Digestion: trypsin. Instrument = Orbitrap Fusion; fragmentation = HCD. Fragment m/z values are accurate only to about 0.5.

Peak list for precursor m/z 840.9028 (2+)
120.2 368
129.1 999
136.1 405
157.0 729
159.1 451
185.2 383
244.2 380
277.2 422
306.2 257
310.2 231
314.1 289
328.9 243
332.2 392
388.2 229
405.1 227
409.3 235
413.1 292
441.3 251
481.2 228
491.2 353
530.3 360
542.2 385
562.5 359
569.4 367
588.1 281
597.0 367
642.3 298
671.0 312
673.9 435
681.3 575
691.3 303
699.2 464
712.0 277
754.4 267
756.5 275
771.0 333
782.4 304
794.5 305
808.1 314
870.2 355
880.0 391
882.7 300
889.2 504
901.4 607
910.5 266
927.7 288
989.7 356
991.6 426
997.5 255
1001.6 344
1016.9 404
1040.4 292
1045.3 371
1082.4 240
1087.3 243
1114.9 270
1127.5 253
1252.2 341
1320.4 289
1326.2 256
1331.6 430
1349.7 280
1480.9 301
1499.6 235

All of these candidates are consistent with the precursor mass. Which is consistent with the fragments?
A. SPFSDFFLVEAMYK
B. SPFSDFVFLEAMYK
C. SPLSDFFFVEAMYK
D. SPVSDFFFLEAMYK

The answer is SPFSDFVFLEAMYK, option B.

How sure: 99%
Explained peaks:
y1-H2O: 129.1
a2: 157.0
y7: 901.4
b6: 681.3
Imm-Y: 136.1
b3: 332.2
b2: 185.2
Imm-F: 120.2
b9: 1040.4
b3-H2O: 314.1
y11: 1349.7
y6: 754.4
y3: 441.3
y2: 310.2